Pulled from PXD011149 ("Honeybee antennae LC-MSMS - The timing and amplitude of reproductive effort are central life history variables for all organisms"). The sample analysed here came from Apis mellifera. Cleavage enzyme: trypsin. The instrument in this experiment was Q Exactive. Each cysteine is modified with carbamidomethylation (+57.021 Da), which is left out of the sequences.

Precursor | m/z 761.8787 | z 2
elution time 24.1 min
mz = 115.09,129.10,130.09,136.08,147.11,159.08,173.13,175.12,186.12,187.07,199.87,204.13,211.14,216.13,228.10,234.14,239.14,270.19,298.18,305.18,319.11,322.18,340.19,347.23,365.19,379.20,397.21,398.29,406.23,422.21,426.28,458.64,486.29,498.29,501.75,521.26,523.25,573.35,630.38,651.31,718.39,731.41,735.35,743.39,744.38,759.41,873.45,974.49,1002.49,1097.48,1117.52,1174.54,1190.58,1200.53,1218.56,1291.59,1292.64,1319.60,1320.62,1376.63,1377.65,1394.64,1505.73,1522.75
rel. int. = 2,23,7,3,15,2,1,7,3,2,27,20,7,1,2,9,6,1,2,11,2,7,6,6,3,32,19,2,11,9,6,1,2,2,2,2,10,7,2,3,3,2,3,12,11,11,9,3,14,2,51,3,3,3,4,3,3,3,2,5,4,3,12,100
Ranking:
  RIGVFGENEDTTGK	secure, 99%
Modified residues: none; Precursor mass error: +0.3 ppm; Bonds covered: 11 of 13; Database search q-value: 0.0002; Species: Apis mellifera; Observed mass: 1521.743 Da; Order not fixed by the main ion series: R1-I2, G3-V4
Matched peaks:
129.10: y1-H2O
130.09: y1-NH3
147.11: y1
186.12: y2-H2O
204.13: y2
270.19: b2
305.18: y3
398.29: a4
406.23: y4
426.28: b4
501.75: b9++
521.26: y5
573.35: b5
630.38: b6
651.31: b12-H2O++
731.41: a7
759.41: b7
873.45: b8
1002.49: b9
1097.48: y10
1117.52: b10
1190.58: a11
1218.56: b11
1376.63: b13
1522.75: prec